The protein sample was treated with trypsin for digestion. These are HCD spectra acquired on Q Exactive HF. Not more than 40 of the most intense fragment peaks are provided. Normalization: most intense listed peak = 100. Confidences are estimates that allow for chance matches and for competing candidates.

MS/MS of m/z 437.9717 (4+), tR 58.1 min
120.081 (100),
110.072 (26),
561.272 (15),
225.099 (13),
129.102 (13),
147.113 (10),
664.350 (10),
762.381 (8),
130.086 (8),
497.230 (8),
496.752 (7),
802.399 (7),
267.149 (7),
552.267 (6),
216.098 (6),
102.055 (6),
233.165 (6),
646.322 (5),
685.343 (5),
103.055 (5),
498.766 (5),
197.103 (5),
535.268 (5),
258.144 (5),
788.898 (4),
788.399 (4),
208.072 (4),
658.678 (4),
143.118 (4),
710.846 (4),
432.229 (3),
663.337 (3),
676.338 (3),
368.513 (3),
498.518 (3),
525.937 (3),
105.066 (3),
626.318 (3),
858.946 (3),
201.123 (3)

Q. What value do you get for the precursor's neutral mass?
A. Using (m/z − 1.00728) × 4, the mass is 1747.858 Da.

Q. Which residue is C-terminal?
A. Lysine (K)

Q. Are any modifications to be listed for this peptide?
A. No, none to report.

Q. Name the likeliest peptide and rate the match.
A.
1. SQLEGLEESVRDRCK (confidence 99%)

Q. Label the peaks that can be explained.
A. 561.27 -> y9^2, 129.10 -> y1-H2O, 147.11 -> y1, 130.09 -> y1-NH3, 497.23 -> b5-H2O, 496.75 -> y8^2, 552.27 -> y9-H2O^2, 216.10 -> b2, 102.06 -> Imm-E, 646.32 -> y11^2, 710.85 -> y12^2, 432.23 -> y7^2

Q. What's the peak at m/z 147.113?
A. mz=147.113; ion=y1; description=the last residue (K), charge 1+

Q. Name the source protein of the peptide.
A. Plexin-B2 (Plxnb2, B2RXS4), residues 1240 to 1254; number of other genes with the same peptide: 1.

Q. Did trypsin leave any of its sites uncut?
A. Yes, 2; the enzyme did not cut after R11 and R13.

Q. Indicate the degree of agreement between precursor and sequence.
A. By calculation the m/z is 437.9704, which means an error of +3.1 ppm.